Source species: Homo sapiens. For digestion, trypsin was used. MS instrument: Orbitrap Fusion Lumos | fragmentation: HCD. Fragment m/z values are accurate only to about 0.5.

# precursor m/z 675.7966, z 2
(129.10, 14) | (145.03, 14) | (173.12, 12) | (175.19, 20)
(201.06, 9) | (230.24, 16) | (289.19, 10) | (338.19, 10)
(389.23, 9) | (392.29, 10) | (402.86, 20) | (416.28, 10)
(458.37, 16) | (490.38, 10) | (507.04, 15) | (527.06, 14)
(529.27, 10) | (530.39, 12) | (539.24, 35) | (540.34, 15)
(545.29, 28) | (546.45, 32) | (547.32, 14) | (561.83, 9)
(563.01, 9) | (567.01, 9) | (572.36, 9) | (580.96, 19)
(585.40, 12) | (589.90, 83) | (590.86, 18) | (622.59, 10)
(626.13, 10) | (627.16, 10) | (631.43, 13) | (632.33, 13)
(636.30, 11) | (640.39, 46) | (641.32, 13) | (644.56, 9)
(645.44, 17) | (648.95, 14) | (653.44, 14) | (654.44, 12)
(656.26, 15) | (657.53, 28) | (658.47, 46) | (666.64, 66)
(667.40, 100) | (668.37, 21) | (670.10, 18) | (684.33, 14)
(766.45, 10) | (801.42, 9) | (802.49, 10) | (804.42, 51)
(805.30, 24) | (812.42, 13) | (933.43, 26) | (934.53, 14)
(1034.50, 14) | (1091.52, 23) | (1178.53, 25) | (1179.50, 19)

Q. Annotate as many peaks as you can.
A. 175.19 = y(1), 289.19 = y(3), 392.29 = y(4), 539.24 = y(5), 804.42 = y(7), 402.86 = y(7)(2+), 933.43 = y(8), 1034.50 = y(9), 1091.52 = y(10), 546.45 = y(10)(2+), 1178.53 = y(11), 589.90 = y(11)(2+), 640.39 = y(12)(2+), 173.12 = b(2), 684.33 = b(7), 812.42 = b(8), 529.27 = b(6)-H2O, 666.64 = prec-H2O(2+), 540.34 = y(5) isotope, 805.30 = y(7) isotope, 934.53 = y(8) isotope, 1179.50 = y(11) isotope

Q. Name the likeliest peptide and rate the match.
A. ATSGTEHQFCGGR (prob. 99%)

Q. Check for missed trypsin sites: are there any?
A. Missed cleavages: none.

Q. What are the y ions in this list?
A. y1, y3, y4, y5, y7, y8, y9, y10, y11 and y12.